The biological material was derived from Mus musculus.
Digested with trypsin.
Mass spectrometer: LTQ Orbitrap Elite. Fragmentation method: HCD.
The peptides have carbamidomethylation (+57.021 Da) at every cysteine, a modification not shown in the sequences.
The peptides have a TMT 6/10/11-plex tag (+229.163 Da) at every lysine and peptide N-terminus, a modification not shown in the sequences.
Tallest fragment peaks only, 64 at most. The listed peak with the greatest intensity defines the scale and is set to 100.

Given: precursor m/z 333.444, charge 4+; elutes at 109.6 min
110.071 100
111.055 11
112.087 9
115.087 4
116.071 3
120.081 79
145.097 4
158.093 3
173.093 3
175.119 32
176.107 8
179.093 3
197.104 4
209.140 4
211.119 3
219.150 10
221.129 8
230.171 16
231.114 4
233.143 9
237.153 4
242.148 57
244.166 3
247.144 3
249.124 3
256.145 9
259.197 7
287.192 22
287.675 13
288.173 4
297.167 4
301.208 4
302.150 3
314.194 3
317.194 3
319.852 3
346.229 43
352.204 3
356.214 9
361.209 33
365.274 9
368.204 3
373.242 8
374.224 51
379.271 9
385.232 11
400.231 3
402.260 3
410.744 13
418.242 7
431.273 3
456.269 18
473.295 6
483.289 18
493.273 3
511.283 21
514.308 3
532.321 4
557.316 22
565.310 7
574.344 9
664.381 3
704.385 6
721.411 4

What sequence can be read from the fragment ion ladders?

Precursor m/z = 333.444, charge = 4+, neutral mass = 1329.747 Da.

Take water plus a proton (19.018) as the start and read the y series from the C-terminus:
y1 175.119: +156.101 = R
y3 402.260: +227.141 = a gap, perhaps A + R, or L/I + N, or Q + V
y4 473.295: +71.035 = A
y5 574.344: +101.049 = T
y6 721.411: +147.067 = F
Last y ion to whole peptide (MH+): 609.34 = a stretch that the mass alone does not identify

Beginning at a proton (1.007), read the b ions from the N-terminus:
b1 287.192: +286.185 = G with the terminal +229.16
b2 374.224: +87.032 = S
b3 511.283: +137.059 = H

b 511.283 plus y 721.411 differs from the neutral mass plus two protons by 99.07 = V

Combined: GSHVFTA[227.141]R. These steps give only the mass of each gap.

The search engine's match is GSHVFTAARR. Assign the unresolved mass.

AR weighs 227.138, for the gap of 227.141.
The peptide's calculated mass is 1329.747 Da.

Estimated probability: 99%
What each peak is:
175.119,y1
402.260,y3
473.295,y4
237.153,y4^2
574.344,y5
287.675,y5^2
721.411,y6
361.209,y6^2
410.744,y7^2
319.852,y8^3
287.192,b1
374.224,b2
511.283,b3
256.145,b3^2
158.093,y1-NH3
314.194,y2-NH3
385.232,y3-NH3
456.269,y4-NH3
557.316,y5-NH3
704.385,y6-NH3
352.204,y6-H2O^2
356.214,b2-H2O
493.273,b3-H2O
259.197,a1
346.229,a2
483.289,a3
145.097,TA-CO internal
173.093,TA internal
219.150,VF-CO internal
221.129,FT-CO internal
231.114,FT-H2O internal
247.144,VF internal
249.124,FT internal
400.231,TAAR internal
110.071,imm(H)
112.087,imm(R-NH3)
120.081,imm(F)
230.171,intact tag